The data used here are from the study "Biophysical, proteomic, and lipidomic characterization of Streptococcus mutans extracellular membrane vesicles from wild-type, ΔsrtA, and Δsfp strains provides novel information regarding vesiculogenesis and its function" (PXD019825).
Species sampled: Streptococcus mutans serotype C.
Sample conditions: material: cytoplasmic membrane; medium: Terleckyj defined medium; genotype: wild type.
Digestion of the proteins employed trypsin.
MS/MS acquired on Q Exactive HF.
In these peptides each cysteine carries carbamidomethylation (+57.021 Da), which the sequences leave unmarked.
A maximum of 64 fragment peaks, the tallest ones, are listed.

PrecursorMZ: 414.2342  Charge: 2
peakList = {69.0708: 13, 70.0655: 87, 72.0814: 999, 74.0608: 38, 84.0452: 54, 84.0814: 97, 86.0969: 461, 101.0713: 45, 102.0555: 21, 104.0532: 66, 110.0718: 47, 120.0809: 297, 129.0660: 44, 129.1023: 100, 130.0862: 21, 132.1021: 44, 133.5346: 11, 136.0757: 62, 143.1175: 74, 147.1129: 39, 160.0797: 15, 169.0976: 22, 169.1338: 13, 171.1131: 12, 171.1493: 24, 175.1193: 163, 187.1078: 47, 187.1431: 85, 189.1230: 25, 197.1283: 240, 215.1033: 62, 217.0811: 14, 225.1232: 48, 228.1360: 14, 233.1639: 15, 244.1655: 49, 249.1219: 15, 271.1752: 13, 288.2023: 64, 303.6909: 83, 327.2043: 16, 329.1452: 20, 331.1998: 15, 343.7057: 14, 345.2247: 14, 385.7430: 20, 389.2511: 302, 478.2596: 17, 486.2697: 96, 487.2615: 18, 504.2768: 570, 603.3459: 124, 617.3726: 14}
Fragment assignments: 72.0814 = Imm-V; 74.0608 = Imm-T; 84.0452 = a(1); 86.0969 = Imm-L/I; 101.0713 = Imm-Q; 175.1193 = y(1); 187.1078 = int(VD-CO); 197.1283 = a(2); 215.1033 = int(VD); 217.0811 = int(DT); 225.1232 = b(2); 271.1752 = y(2)-NH3; 288.2023 = y(2); 389.2511 = y(3); 486.2697 = y(4)-H2O; 504.2768 = y(4); 603.3459 = y(5)
Proposed peptide: [-17.0265]-QIVDTLR
How sure: 99%
PTMs: cyclisation to pyroglutamate on the N-terminus | Chemical formula: C36H62N10O12 | Precursor mass error: -1.2 ppm | Matched intensity: 68% | Cleavages seen: 5 of 6 | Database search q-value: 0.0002 | From protein: Cell division ATP-binding protein FtsE (ftsE, A0AAX1K3Y1)